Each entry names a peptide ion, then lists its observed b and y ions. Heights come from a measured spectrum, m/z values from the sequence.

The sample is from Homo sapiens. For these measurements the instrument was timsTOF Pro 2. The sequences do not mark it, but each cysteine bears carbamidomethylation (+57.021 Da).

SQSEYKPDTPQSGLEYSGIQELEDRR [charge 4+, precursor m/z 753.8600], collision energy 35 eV
303.13	24	b(3)
331.22	83	y(2)
432.17	39	b(4)
558.29	23	y(9)²⁺
595.24	23	b(5)
683.34	58	y(11)²⁺
688.37	100	y(5)
723.33	41	b(6)
747.86	26	y(12)²⁺
804.40	35	y(13)²⁺
817.42	58	y(6)
832.92	81	y(14)²⁺
876.43	67	y(15)²⁺
935.41	42	b(8)
988.99	60	y(17)²⁺
1036.46	8	b(9)
1039.51	48	y(18)²⁺
1145.55	71	y(20)²⁺

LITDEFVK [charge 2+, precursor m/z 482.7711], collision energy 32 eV
246.18	30	y(2)
393.25	41	y(3)
522.29	20	y(4)
637.32	47	y(5)
738.37	100	y(6)
851.45	11	y(7)

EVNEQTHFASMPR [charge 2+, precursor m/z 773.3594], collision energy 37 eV
272.17	60	y(2)
343.16	100	b(3)
472.20	46	b(4)
490.24	70	y(4)
561.28	43	y(5)
600.26	58	b(5)
701.31	24	b(6)
708.35	64	y(6)
838.37	49	b(7)
845.41	99	y(7)
946.46	78	y(8)
985.44	49	b(8)
1056.47	52	b(9)
1074.51	60	y(9)
1317.60	37	y(11)

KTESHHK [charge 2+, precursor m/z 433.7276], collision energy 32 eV
284.17	13	y(2)
421.23	100	y(3)
508.26	30	y(4)
583.28	86	b(5)
637.31	39	y(5)
720.34	87	b(6)
738.35	84	y(6)

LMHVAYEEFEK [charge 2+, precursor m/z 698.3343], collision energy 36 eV
245.13	46	b(2)
382.19	63	b(3)
423.22	41	y(3)
481.26	67	b(4)
552.27	34	y(4)
552.30	67	b(5)
681.31	40	y(5)
715.36	36	b(6)
844.37	40	y(6)
844.40	21	b(7)
915.41	100	y(7)
973.44	78	b(8)
1014.48	43	y(8)
1120.51	26	b(9)
1151.54	46	y(9)

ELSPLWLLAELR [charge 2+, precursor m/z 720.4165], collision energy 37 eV
243.13	62	b(2)
288.20	58	y(2)
330.17	100	b(3)
417.25	38	y(3)
488.28	48	y(4)
601.37	54	y(5)
714.45	69	y(6)
726.38	61	b(6)
900.53	40	y(7)
1013.61	58	y(8)
1110.67	69	y(9)
1197.70	27	y(10)

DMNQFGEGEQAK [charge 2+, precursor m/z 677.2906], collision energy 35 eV
247.07	17	b(2)
346.21	25	y(3)
361.12	20	b(3)
475.25	21	y(4)
489.18	53	b(4)
532.27	35	y(5)
636.24	23	b(5)
661.32	29	y(6)
718.34	36	y(7)
865.41	100	y(8)
879.33	5	b(8)
993.46	8	y(9)
1008.37	11	b(9)
1107.51	11	y(10)